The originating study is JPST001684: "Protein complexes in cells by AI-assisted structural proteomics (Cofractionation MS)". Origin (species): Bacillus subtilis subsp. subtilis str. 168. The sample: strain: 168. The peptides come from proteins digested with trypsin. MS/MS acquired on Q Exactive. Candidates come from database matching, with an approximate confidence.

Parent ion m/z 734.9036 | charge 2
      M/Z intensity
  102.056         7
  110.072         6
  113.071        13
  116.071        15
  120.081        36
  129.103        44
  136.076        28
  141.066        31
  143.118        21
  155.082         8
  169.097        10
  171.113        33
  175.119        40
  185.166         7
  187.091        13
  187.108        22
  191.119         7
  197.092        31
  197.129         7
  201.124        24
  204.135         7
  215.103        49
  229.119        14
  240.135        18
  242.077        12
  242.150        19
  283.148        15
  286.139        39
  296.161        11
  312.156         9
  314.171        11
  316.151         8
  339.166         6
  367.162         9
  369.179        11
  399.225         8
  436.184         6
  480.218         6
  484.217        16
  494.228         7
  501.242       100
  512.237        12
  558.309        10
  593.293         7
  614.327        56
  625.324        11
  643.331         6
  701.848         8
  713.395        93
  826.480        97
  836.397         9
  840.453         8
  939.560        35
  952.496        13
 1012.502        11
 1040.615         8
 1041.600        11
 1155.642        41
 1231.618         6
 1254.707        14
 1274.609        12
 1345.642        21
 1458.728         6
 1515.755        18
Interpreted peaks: y_1 at 175.12; y_4 at 501.24; y_5 at 614.33; y_6 at 713.40; y_7 at 826.48; y_8 at 939.56; y_9 at 1040.62; y_10 at 1155.64; y_11 at 1254.71; b_2 at 215.10; b_3 at 314.17; b_6 at 643.33; y_4-NH3 at 484.22; b_2-H2O at 197.09; b_3-H2O at 296.16; b_5-H2O at 512.24; b_6-H2O at 625.32; a_1 at 116.07; a_2 at 187.11; AV-CO internal at 143.12; AV internal at 171.11; AVD internal at 286.14; VDT internal at 316.15
Assignment: E(me)AVDTLIVIPNDR
Confidence: high, 90%
Mods: methylation on E1
Theoretical neutral mass: 1467.7933 Da
Precursor mass error: -0.4 ppm
Matched intensity: 59%
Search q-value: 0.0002
Source protein: Cell division protein FtsZ (ftsZ, P17865)
Protein positions: 156-168
Precursor neutral mass: 1467.793 Da
Order not fixed by the main ion series: E1-A2, P10-D12